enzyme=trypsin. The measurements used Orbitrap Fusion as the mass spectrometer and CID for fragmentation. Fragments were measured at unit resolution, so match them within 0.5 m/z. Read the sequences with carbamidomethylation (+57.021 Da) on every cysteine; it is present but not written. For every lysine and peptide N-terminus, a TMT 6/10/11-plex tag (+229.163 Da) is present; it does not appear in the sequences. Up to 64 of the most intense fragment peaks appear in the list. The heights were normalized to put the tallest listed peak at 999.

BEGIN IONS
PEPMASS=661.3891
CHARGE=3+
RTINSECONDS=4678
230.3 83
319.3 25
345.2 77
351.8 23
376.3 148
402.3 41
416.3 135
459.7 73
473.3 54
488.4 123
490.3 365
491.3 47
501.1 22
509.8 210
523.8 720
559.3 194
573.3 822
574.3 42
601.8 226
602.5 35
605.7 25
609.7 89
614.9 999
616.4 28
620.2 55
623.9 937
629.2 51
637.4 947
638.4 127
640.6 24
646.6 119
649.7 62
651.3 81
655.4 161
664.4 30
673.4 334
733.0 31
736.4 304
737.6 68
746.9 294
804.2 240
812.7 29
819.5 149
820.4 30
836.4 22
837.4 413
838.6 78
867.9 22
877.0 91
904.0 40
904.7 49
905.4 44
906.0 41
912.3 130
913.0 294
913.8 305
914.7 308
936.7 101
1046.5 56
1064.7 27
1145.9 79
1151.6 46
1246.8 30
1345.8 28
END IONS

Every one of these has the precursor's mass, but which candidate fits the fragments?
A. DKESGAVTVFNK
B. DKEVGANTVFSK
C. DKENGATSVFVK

Option A.

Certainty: 99%
Peak assignments:
319.3 → y3^2
345.2 → b1
351.8 → b2^2
376.3 → y1
416.3 → b3^2
473.3 → y2-NH3
488.4 → b5^2
490.3 → y2
491.3 → y2 isotope
523.8 → b6^2
573.3 → b7^2
614.9 → b8-H2O^2
623.9 → b8^2
637.4 → y3
638.4 → y3 isotope
655.4 → precursor-H2O^3
664.4 → b9-H2O^2
673.4 → b9^2
736.4 → y4
746.9 → b10^2
804.2 → b11^2
819.5 → y11^2 or y5-H2O
837.4 → y5
838.6 → y5 isotope
936.7 → y6
1046.5 → b6
1064.7 → y8
1151.6 → y9
1246.8 → b8
1345.8 → b9